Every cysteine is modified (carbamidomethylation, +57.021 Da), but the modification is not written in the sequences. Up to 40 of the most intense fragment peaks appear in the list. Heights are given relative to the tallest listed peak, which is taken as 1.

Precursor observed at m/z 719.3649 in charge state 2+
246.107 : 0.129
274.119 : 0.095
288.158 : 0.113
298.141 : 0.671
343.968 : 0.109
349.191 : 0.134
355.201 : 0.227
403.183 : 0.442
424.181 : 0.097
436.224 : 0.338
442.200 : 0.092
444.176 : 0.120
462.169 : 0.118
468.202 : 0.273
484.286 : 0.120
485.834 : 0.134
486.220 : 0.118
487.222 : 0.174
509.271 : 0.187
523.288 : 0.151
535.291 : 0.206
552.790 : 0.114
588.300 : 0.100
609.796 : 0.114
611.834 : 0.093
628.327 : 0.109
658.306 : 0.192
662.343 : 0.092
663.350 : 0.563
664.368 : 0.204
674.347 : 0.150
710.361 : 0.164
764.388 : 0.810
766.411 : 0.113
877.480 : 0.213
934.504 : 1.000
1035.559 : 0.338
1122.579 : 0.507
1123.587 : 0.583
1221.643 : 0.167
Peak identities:
| m/z | ion |
|---|---|
| 349.19 | y3 +MAK |
| 436.22 | y4 +S |
| 535.29 | y5 +V |
| 663.35 | y7 +GA |
| 764.39 | y8 +T |
| 877.48 | y9 +L |
| 934.50 | y10 +G |
| 1035.56 | y11 +T |
| 1122.58 | y12 +S |
| 1221.64 | y13 +V |
| 403.18 | b4 |
| 674.35 | b7 +TGL |
| 509.27 | y11-H2O++ |
| 552.79 | y12-H2O++ |
| 298.14 | b3-H2O |
| 486.22 | b5-H2O |
| 288.16 | a3 |
| 710.36 | precursor-H2O++ |
| 246.11 | internal-STG |
| 1123.59 | y12 M+1 |
Candidate: DTVSTGLTGAVSMAK - 98%
Elemental formula: C59H104N16O23S; Explained intensity: 72%; Backbone bonds with an ion: 10 of 14; Order not shown by the fragments: D1-T2, G9-A10, M13-K15

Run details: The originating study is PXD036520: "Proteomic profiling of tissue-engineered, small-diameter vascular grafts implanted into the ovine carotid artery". Source organism: Ovis aries. enzyme=trypsin. Which instrument? timsTOF Pro.